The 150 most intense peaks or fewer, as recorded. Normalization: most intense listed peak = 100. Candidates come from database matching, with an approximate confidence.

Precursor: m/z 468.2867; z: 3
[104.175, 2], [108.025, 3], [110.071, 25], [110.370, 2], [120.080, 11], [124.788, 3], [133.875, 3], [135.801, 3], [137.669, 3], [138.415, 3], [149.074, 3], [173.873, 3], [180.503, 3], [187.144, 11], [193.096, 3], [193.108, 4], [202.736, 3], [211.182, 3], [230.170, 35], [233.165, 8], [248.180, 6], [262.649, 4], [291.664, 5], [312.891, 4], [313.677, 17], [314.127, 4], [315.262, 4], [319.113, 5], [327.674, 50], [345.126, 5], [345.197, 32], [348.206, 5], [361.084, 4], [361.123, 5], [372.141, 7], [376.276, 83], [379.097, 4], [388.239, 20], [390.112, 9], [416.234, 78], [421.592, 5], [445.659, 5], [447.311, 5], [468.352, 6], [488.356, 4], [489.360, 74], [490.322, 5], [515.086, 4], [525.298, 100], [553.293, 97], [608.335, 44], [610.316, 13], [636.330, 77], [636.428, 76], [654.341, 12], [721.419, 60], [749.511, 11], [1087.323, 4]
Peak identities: 376.276 is y1, 489.360 is y2, 636.428 is y3, 749.511 is y4, 345.197 is b1, 416.234 is b2, 553.293 is b3, 654.341 is b4, 327.674 is b4^2+, 636.330 is b4-H2O, 388.239 is a2, 525.298 is a3, 110.071 is Imm-H, 120.080 is Imm-F, 230.170 is cleaved tag
Suggested sequence: [TMT6plex]-DAHTIFLK[TMT6plex]
Confidence: 0.99
Modifications: a TMT 6/10/11-plex tag on the N-terminus and a TMT 6/10/11-plex tag on K8
Elemental formula: C60[13C]8H109N13[15N]2O16
Mass error: -0.2 ppm
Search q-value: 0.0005
Taxon: Canis lupus
Precursor neutral mass: 1401.838 Da
Stretches of unproven order: none

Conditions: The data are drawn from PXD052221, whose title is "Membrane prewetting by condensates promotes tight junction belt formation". Source organism: Canis lupus familiaris. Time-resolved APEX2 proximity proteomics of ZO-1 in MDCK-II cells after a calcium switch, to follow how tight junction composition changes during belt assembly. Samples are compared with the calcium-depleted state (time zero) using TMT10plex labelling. Sample conditions: strain: MDCK-II. Protease for the digest: trypsin. The instrument in this experiment was Orbitrap Fusion Lumos.